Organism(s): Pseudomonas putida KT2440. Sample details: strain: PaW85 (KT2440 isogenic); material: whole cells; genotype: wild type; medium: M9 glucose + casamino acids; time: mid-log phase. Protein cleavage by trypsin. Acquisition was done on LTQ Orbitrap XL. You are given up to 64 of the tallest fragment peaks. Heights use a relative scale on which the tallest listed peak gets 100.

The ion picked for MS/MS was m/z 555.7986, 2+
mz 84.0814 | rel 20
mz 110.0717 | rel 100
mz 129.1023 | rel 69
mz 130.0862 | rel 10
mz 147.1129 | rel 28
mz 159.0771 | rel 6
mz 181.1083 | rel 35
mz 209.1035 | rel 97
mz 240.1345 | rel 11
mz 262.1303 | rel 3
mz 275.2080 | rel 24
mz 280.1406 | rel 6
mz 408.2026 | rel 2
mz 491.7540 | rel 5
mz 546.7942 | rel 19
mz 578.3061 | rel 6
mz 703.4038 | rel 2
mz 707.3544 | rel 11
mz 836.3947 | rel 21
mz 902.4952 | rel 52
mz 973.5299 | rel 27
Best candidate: HAAQGLEEKK
Posterior probability: 0.99
Modified residues: none
Chemical formula: C47H79N15O16
Precursor mass error: -0.2 ppm
Cleavages seen: 8 of 9
Protein: Protein kinase (yeaG, Q88QU0)
Precursor neutral mass: 1109.583 Da
Order taken from the database: G5-L6
Peak labels: immonium H at 110.0717; b2 at 209.1035; y1-18 at 129.1023; y8 at 902.4952; a2 at 181.1083; y1 at 147.1129; y9 at 973.5299; y2 at 275.2080; b8 at 836.3947; immonium K-17 at 84.0814; precursor-18(2+) at 546.7942; b7 at 707.3544; y1-17 at 130.0862; b6 at 578.3061; b3 at 280.1406; b3-18 at 262.1303; b4 at 408.2026; y6 at 703.4038